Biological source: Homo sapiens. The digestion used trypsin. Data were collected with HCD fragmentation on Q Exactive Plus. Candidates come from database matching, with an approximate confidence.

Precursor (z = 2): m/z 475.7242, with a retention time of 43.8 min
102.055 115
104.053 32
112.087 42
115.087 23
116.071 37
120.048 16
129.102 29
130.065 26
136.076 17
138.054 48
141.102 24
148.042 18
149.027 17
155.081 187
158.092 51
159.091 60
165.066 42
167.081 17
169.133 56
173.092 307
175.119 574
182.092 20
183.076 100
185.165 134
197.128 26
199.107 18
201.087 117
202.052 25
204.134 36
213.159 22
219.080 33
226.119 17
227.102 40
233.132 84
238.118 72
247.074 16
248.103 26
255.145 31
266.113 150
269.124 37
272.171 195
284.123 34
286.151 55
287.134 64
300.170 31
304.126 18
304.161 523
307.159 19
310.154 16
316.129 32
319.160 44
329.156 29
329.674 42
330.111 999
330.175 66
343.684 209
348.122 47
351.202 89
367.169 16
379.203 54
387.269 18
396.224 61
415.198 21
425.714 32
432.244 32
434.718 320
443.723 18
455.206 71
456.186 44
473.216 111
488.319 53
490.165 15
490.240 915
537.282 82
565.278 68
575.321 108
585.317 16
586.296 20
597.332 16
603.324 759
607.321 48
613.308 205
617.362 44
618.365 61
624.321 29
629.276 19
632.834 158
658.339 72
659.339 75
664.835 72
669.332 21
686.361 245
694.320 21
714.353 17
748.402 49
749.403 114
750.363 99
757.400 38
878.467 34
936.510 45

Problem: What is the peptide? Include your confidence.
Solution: EAM[+15.9949]LWER
ID confidence: firm

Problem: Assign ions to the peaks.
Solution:
175.119	y1
304.161	y2
490.240	y3
603.324	y4
750.363	y5
201.087	b2
348.122	b3
158.092	y1-17
286.151	y2-18
287.134	y2-17
473.216	y3-17
585.317	y4-18
586.296	y4-17
686.361	y5-64
367.169	y5-17^2
757.400	y6-64
183.076	b2-18
284.123	b3-64
330.111	b3-18
629.276	b5-18
102.055	a1
173.092	a2
443.723	parent-64^2
219.080	int(AM[+15.9949])
300.170	int(LW)
316.129	int(WE)
104.053	imm M
112.087	imm R-17
159.091	imm W

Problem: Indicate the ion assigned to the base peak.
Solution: That peak, m/z 330.111, is b3-18: the first 3 residues (EAM), charge 1+ after loss of water.

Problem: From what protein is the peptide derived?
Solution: Ras GTPase-activating protein 4 (RASA4, O43374), residues 738 to 744 (shared; other genes: 2).

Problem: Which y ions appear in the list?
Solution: y1, y2, y3, y4 and y5.